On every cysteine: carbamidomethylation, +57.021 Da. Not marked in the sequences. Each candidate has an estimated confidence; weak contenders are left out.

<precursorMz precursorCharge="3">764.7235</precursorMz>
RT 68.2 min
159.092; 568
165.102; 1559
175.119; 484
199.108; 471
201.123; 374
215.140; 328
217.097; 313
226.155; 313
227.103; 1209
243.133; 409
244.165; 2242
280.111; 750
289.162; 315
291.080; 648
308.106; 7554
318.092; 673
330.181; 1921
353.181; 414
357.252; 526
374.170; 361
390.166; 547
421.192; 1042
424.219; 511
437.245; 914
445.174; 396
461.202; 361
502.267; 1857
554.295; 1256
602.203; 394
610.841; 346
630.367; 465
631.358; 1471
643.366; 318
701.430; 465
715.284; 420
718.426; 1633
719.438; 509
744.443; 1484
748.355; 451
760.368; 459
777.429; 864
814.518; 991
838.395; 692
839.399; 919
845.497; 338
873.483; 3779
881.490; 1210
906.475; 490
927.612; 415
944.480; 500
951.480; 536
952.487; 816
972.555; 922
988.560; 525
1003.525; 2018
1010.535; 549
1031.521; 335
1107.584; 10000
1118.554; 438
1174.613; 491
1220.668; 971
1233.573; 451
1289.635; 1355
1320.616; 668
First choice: RPLTYIEVSDDPEFSWLPK
P(correct): 99%
Next best: none close
Modified residues: none
Elemental formula: C107H158N24O32
Monoisotopic mass: 2291.1474 Da
Precursor mass error: +0.6 ppm
Matched intensity: 35%
Bond coverage: 12 of 18
From protein: Uncharacterized protein (PSYICH_LOCUS4384, A0A9P0CR35)
Protein positions: 1213-1231
Organism: Psylliodes chrysocephalus
Precursor neutral mass: 2291.149 Da
Ion assignments: 159.092 -> imm W | 175.119 -> b3-H2O(2+) | 226.155 -> y2-H2O | 244.165 -> y2 | 318.092 -> internal-SDD | 357.252 -> y3 | 374.170 -> internal-PEF | 437.245 -> b7(2+) | 461.202 -> internal-PEFS | 502.267 -> y8(2+) | 630.367 -> y5 | 631.358 -> b5 | 744.443 -> b6 | 760.368 -> internal-PEFSWL | 777.429 -> y6 | 873.483 -> b7 | 906.475 -> y7 | 972.555 -> b8 | 1003.525 -> y8 | 1118.554 -> y9 | 1174.613 -> b10 | 1233.573 -> y10 | 1289.635 -> b11 | 1320.616 -> y11

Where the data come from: The material is from Psylliodes chrysocephalus. Sample conditions: material: whole body, adult females (pool of 4). Digest: trypsin. Instrument = Q Exactive; fragmentation = HCD.